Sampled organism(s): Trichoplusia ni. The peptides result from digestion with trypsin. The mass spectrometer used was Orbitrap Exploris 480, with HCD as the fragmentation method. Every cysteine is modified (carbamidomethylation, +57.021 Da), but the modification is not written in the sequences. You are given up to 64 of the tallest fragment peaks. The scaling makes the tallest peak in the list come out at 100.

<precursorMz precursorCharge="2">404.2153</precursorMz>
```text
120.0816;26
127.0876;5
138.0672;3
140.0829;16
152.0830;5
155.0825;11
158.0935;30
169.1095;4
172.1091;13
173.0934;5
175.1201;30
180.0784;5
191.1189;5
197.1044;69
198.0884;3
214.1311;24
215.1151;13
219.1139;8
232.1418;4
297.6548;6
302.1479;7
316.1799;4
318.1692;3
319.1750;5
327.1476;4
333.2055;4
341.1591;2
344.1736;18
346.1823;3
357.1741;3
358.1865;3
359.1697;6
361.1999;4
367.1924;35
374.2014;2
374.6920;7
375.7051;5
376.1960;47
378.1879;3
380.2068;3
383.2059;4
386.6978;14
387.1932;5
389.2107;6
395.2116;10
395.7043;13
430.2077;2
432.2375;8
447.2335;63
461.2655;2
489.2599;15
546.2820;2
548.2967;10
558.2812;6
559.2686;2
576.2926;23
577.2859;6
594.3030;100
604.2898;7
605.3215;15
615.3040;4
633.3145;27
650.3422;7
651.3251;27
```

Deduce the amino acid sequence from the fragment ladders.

With a charge of 2+, the precursor at m/z 404.2153 amounts to 806.416 Da as a neutral molecule.

y series | from C-terminus | start H2O + H+ (19.018):
y1 175.1201: +156.1023 = R
y2 232.1418: +57.0217 = G
y3 319.1750: +87.0332 = S
y4 376.1960: +57.0210 = G
y5 447.2335: +71.0375 = A
y6 594.3030: +147.0695 = F
MH+ exceeds the last y ion by 213.12, corresponding to a gap consistent with G + R, or N + V

Stepping through the b ions from the N-terminus, beginning from a proton (1.007):
b2 214.1311: +213.1238 = a gap consistent with G + R, or N + V
b3 361.1999: +147.0688 = F
b4 432.2375: +71.0376 = A
b5 489.2599: +57.0224 = G
b6 576.2926: +87.0327 = S
b7 633.3145: +57.0219 = G
What remains between the final b ion and the whole peptide (MH+, less water)? 156.10 = R

The steps fix {213.1238}FAGSGR, where a mass stands for residues that they leave open.

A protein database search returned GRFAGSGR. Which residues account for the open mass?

213.1238 = GR (calculated 213.123)
Peptide mass: 806.415 Da (calculated).

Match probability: 0.99
Labelled peaks:
- 120.08: immonium F
- 158.09: y1-NH3+
- 175.12: y1+
- 191.12: internal FA-CO
- 197.10: b2-NH3+
- 214.13: b2+
- 215.12: y2-NH3+
- 219.11: internal FA
- 232.14: y2+
- 297.65: y6++
- 302.15: y3-NH3+
- 319.18: y3+
- 333.21: a3+
- 344.17: b3-NH3+
- 358.19: y4-H2O+
- 359.17: y4-NH3+
- 361.20: b3+
- 367.19: y7-NH3++
- 375.71: y7++
- 376.20: y4+
- 395.21: precursor-H2O++
- 395.70: precursor-NH3++
- 430.21: y5-NH3+
- 432.24: b4+
- 447.23: y5+
- 461.27: a5+
- 489.26: b5+
- 548.30: a6+
- 558.28: b6-H2O+
- 559.27: b6-NH3+
- 576.29: b6+
- 594.30: y6+
- 605.32: a7+
- 615.30: b7-H2O+
- 633.31: b7+